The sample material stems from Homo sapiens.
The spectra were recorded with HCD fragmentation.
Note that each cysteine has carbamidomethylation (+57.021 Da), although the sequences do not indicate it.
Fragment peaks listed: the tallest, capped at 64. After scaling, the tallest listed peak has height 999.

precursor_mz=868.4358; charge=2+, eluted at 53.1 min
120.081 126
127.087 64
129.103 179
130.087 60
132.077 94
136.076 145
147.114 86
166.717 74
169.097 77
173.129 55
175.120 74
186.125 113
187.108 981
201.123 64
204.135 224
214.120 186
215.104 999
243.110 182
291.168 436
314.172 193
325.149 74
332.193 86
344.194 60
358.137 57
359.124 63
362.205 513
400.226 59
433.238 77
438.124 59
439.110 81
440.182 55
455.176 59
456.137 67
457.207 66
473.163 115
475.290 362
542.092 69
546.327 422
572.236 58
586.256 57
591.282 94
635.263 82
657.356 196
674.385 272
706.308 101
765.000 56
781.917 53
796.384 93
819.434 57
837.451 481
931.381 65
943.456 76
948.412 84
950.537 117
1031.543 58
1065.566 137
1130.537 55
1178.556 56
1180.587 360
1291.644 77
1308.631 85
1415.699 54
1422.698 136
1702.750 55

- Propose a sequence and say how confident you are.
  1. DVVNQDDLYQALASGK	very high, 99%

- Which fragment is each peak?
  215.104 b2, 187.108 a2, 362.205 y4, 837.451 y8, 291.168 y3, 546.327 y6, 475.290 y5, 1180.587 y11, 674.385 y7, 204.135 y2, 657.356 y7-NH3, 314.172 b3, 214.120 internal VN, 243.110 internal NQ, 129.103 y1-H2O, 136.076 Imm-Y, 1065.566 y10, 1422.698 y13, 950.537 y9, 473.163 internal NQDD, 186.125 y2-H2O, 147.114 y1, 457.207 internal VNQD, 359.124 internal QDD, 344.194 y4-H2O, 130.087 y1-NH3, 358.137 internal NQD, 819.434 y8-H2O

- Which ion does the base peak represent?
  m/z 215.104 = b2; the first 2 residues (DV), charge 1+.

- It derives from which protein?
  Glyoxylate reductase/hydroxypyruvate reductase (GRHPR, Q9UBQ7), residues 247 to 262.

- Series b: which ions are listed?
  b2 and b3.